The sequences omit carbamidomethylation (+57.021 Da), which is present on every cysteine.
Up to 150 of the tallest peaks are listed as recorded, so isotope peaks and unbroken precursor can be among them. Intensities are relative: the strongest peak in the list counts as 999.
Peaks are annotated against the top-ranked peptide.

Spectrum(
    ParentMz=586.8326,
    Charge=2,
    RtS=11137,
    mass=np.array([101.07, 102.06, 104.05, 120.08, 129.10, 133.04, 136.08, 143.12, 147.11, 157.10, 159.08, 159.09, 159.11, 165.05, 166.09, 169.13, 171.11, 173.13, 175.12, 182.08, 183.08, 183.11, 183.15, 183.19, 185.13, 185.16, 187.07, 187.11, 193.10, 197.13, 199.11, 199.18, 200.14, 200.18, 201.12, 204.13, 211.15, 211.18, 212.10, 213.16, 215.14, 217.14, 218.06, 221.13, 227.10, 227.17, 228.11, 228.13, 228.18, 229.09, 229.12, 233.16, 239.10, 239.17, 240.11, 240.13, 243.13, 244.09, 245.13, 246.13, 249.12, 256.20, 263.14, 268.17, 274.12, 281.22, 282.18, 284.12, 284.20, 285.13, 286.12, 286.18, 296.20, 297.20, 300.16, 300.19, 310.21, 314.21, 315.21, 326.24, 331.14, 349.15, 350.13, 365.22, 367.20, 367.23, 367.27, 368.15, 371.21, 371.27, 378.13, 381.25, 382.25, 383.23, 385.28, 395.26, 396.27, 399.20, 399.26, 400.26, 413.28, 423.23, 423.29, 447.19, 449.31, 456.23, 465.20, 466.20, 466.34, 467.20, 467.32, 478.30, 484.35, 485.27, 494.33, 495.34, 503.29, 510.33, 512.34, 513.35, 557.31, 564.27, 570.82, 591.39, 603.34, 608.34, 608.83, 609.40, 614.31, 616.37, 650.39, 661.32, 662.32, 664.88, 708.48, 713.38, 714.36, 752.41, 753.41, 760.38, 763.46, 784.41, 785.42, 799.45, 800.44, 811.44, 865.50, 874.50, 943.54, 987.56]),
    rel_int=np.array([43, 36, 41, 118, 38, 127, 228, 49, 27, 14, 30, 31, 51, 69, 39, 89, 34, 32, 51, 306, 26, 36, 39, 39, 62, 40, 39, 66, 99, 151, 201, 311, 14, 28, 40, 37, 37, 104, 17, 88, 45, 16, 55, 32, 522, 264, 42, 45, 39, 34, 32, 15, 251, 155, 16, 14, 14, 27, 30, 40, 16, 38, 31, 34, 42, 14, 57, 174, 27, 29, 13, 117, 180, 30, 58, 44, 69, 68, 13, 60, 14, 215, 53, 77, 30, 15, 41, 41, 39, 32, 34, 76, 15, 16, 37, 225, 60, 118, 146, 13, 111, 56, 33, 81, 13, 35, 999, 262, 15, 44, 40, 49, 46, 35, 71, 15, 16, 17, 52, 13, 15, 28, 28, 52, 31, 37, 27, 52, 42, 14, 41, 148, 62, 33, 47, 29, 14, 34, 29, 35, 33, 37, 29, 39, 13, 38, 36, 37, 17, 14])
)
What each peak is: y_1 at 182.08; y_2 at 239.10; y_3 at 368.15; y_4 at 465.20; y_5 at 564.27; y_6 at 661.32; y_7 at 760.38; b_2 at 227.17; b_3 at 314.21; b_4 at 413.28; b_5 at 512.34; b_6 at 609.40; b_7 at 708.48; y_4-H2O at 447.19; b_3-H2O at 296.20; b_4-H2O at 395.26; b_5-H2O at 494.33; b_6-H2O at 591.39; a_2 at 199.18; a_4 at 385.28; a_5 at 484.35; int(EG-CO) at 159.08; int(SV-CO) at 159.11; int(VP-CO) at 169.13; int(LS-CO) at 173.13; int(LS-H2O) at 183.11; int(EG) at 187.07; int(SV) at 187.11; int(VP) at 197.13; int(PE-CO) at 199.11; int(LS) at 201.12; int(PE) at 227.10; int(SVV-H2O) at 268.17; int(LSV-H2O) at 282.18; int(PEG) at 284.12; int(SVV) at 286.18; int(LSV) at 300.19; int(SVVP) at 383.23; int(LSVV) at 399.26; int(PVPE) at 423.23; Imm-E at 102.06; Imm-Y at 136.08; y_1 M+1 at 183.08; a_2 M+1 at 200.18; int(PE) M+1 at 228.11; b_2 M+1 at 228.18; y_2 M+1 at 240.11; int(PEG) M+1 at 285.13; b_3-H2O M+1 at 297.20; b_3 M+1 at 315.21; b_4-H2O M+1 at 396.27; int(LSVV) M+1 at 400.26; y_4 M+1 at 466.20; y_4 M+2 at 467.20; b_5-H2O M+1 at 495.34; b_5 M+1 at 513.35; y_6 M+1 at 662.32
Match: LLSVVPVPEGY
Confidence in the match: 99%
Elemental formula: C56H89N11O16; Calculated monoisotopic mass: 1171.6489 Da; Matched intensity: 62%; Bond coverage: 9 of 10; Precursor neutral mass: 1171.651 Da; Order taken from the database: none

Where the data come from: Organism of origin: Homo sapiens. Conditions of this sample: material: FFPE prostate tissue; method: super-SILAC spike-in, SAX fractionation, Q Exactive. The fragments were produced by HCD.